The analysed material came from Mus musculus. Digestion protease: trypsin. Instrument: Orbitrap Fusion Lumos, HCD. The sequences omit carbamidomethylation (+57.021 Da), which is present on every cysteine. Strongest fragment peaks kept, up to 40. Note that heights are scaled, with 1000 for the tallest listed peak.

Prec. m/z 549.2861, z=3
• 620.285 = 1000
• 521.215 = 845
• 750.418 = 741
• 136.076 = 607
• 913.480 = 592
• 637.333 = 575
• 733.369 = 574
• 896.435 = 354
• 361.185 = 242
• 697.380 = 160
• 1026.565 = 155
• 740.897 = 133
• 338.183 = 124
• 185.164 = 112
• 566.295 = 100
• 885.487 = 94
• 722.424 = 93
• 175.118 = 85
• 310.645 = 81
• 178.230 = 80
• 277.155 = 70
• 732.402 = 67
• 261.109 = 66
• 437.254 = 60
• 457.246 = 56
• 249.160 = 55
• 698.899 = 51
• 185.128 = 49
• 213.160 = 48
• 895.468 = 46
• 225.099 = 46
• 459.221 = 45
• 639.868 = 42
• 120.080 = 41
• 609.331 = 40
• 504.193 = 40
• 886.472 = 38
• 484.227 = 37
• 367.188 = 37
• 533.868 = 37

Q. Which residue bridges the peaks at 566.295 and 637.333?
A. Difference 71.038, in line with alanine (A) (residue mass 71.037).

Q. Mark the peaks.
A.
175.118,y1+
361.185,y3+
521.215,y4+
261.109,y4++
620.285,y5+
310.645,y5++
733.369,y6+
367.188,y6++
896.435,y7+
225.099,b2+
338.183,b3+
437.254,b4+
566.295,b5+
637.333,b6+
750.418,b7+
913.480,b8+
457.246,b8++
1026.565,b9+
504.193,y4-NH3+
732.402,b7-H2O+
895.468,b8-H2O+
722.424,a7+
885.487,a8+
185.128,internal AL
185.164,internal LV-CO
213.160,internal LV
249.160,internal LY-CO
277.155,internal LY
136.076,imm. Y

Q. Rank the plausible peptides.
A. SHLVEALYLVCGER
Match confidence: 99%
Other possibilities: n/a

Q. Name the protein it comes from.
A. Insulin-2 (Ins2, P01326), residues 33 to 46.

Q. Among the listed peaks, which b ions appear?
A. b2, b3, b4, b5, b6, b7, b8 and b9.